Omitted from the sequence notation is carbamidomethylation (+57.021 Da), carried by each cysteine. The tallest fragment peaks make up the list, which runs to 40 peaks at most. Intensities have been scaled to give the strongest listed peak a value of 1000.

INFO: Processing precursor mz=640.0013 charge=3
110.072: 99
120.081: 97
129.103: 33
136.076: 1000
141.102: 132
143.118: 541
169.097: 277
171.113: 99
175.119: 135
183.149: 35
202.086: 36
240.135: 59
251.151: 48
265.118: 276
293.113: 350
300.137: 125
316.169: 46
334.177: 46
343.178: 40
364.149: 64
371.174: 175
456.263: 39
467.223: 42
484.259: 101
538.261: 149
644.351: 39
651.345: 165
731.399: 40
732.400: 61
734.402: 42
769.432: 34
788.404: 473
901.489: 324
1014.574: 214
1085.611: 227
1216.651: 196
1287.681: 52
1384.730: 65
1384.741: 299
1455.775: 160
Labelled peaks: y1 +R at 175.119 | y3 +YE at 467.223 | y4 +A at 538.261 | y5 +I at 651.345 | y6 +H at 788.404 | y7 +L at 901.489 | y8 +L at 1014.574 | y9 +A at 1085.611 | y10 +M at 1216.651 | y11 +A at 1287.681 | y11 2+ at 644.351 | y12 +P at 1384.741 | y13 +A at 1455.775 | b2 +GI at 171.113 | b3 +Y at 334.177 | b3-H2O at 316.169 | a2 at 143.118 | internal-AP-CO at 141.102 | internal-AP at 169.097 | internal-APA at 240.135 | internal-LH at 251.151 | internal-YE-CO at 265.118 | internal-YE at 293.113 | internal-PAM at 300.137 | internal-YEA at 364.149 | internal-APAM at 371.174 | internal-PAMAL at 484.259 | immonium H at 110.072 | immonium Y at 136.076
Candidate: GIYEAPAMALLHIAYER, confident
Mods: none
Precursor error: +0.1 ppm
Share of listed intensity explained: 92%
Neutral mass: 1916.982 Da
Residues the ladder does not order: G1-I2, Y15-E16

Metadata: Protein cleavage by trypsin. MS used: Q Exactive. The software merged each recognised isotope cluster into one peak at charge 1.